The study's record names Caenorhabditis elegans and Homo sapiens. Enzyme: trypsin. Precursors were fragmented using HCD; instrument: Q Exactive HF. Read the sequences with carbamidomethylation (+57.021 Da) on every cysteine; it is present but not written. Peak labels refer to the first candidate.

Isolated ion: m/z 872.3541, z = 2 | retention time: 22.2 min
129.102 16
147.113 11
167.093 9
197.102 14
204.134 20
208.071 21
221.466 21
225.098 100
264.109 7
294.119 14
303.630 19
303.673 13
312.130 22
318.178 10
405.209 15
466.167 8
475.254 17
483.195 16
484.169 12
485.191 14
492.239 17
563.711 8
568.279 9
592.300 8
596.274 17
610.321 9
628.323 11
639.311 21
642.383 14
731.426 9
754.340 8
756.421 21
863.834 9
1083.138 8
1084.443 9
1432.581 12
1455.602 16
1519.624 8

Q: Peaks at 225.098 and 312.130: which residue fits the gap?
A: Spacing 87.032 -> serine (S), residue mass 87.032.

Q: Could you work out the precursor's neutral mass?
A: Using (m/z − 1.00728) × 2, the mass is 1742.694 Da.

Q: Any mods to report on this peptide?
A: Yes, it bears oxidation on M9.

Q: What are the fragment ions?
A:
225.098,b2
312.130,b3
639.311,y6
204.134,y2
596.274,b6
492.239,y5
483.195,b5
129.102,y1-H2O
405.209,y4
197.102,a2
294.119,b3-H2O
1432.581,y13
147.113,y1
318.178,y3
863.834,p-NH3^2
568.279,a6
1519.624,y14
466.167,b5-NH3
754.340,y7

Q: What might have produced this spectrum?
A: SHSGNISCM[Oxidation]DFSSNGK, probability 99%

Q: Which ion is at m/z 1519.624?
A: The peak at m/z 1519.624 is the ion y14, which here means the last 14 residues (SGNISCMDFSSNGK), charge 1+.

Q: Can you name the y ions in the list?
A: y1, y2, y3, y4, y5, y6, y7, y13 and y14.

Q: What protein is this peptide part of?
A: Transducin beta-like protein 2 (TBL2, Q9Y4P3, Homo sapiens), residues 88 to 103.